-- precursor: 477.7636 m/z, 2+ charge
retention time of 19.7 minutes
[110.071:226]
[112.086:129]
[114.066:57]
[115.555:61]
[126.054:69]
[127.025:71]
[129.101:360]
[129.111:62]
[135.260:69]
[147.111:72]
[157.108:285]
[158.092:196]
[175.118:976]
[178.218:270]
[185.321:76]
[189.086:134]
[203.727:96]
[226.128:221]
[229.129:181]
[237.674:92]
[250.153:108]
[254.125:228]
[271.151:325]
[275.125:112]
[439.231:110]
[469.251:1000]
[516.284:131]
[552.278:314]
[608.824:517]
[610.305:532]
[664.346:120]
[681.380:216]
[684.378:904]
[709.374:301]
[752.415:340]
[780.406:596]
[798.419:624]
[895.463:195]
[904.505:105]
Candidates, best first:
* RNPAGNVAR (prob. 99%)
Molecular formula: C38H67N17O12
Error: -3.0 ppm
Share of listed intensity explained: 67%
Backbone bonds with an ion: 6 of 8
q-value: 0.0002
Protein: 5,6-dihydroxyindole-2-carboxylic acid oxidase (TYRP1, P17643)
Organism: Homo sapiens
Measured neutral mass: 953.513 Da
Residues whose order the peaks leave open: P3-A4, G5-N6
Peak annotations:
[110.071:226] [?]
[112.086:129] [imm. R-NH3]
[114.066:57] [?]
[115.555:61] [?]
[126.054:69] [?]
[127.025:71] [?]
[129.101:360] [?]
[129.111:62] [?]
[135.260:69] [?]
[147.111:72] [?]
[157.108:285] [y1-H2O]
[158.092:196] [y1-NH3]
[175.118:976] [y1]
[178.218:270] [?]
[185.321:76] [?]
[189.086:134] [?]
[203.727:96] [?]
[226.128:221] [?]
[229.129:181] [y2-NH3]
[237.674:92] [?]
[250.153:108] [?]
[254.125:228] [b2-NH3]
[271.151:325] [b2]
[275.125:112] [?]
[439.231:110] [PAGNV internal]
[469.251:1000] [parent-NH3++]
[516.284:131] [y5]
[552.278:314] [?]
[608.824:517] [?]
[610.305:532] [b6]
[664.346:120] [?]
[681.380:216] [a7]
[684.378:904] [y7]
[709.374:301] [b7]
[752.415:340] [a8]
[780.406:596] [b8]
[798.419:624] [y8]
[895.463:195] [?]
[904.505:105] [?]

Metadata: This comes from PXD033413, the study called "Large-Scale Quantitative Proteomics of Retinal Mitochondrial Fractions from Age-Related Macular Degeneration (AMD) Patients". The sample analysed here came from Homo sapiens. The sample: material: retinal pigment epithelium, organelle-enriched fraction; clinical group: early AMD (Minnesota Grading System stage 2). The proteins had been digested by trypsin. MS/MS acquired on Orbitrap Fusion Lumos.